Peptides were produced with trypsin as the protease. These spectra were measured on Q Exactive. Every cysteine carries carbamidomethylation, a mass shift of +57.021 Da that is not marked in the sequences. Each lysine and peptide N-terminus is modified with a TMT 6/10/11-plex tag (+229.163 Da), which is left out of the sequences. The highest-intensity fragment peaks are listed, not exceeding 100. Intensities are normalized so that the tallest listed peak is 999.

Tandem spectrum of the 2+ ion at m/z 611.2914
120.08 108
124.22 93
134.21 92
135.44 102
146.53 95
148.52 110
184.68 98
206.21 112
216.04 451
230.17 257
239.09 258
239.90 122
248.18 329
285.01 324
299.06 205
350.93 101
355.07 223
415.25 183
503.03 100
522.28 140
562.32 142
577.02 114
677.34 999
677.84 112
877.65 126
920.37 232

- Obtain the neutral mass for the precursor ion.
  With 1.00728 as the proton mass, (m/z − 1.00728) × 2 = 1220.568 Da.

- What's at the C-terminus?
  V = valine.

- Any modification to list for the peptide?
  Yes, as follows: phosphorylation on Y5.

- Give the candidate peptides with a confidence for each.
  GQFDY[Phospho]ALV
Confidence: 99%

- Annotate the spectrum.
  b2 415.25
b3 562.32
b4 677.34
b5 920.37
imm. F 120.08
imm. Y(ph) 216.04
cleaved tag 230.17

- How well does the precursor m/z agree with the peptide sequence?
  The mass error is +0.1 ppm, as the calculated m/z is 611.2913.